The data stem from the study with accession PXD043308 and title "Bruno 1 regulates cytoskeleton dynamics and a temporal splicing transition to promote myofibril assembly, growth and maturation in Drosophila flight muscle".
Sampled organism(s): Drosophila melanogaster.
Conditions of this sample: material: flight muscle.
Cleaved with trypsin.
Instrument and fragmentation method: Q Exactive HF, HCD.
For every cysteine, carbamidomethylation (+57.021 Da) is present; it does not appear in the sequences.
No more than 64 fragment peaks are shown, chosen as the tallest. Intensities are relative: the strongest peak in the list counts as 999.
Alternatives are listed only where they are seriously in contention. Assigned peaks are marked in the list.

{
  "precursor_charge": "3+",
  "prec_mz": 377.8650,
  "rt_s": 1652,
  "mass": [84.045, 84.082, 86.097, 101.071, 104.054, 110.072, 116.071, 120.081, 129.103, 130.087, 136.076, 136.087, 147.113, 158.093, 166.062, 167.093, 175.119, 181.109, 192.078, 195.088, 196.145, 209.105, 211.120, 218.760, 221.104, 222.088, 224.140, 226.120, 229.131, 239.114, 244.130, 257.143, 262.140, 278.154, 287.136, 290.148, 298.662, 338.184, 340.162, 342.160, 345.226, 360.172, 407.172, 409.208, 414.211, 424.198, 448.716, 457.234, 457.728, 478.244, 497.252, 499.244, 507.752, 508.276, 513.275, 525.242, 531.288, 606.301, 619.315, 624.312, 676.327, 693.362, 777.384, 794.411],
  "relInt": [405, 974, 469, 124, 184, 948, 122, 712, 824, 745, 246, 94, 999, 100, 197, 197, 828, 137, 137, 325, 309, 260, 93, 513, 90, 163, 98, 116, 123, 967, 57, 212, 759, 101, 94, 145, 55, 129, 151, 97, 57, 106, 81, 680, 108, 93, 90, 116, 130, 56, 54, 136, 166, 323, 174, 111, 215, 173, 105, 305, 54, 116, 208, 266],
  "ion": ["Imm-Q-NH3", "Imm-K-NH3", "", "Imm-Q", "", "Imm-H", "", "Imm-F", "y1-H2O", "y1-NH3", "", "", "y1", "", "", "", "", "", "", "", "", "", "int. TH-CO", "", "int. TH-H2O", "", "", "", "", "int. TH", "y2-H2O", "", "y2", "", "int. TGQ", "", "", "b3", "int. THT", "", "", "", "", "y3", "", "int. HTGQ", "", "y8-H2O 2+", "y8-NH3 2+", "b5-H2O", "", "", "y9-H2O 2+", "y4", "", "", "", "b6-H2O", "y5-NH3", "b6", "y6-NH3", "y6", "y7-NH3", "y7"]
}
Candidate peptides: {"VTHTGQVFDK": "secure"}
Mods: none | Precursor error: +1.0 ppm | Intensity explained: 63% | Bond coverage: 6 of 9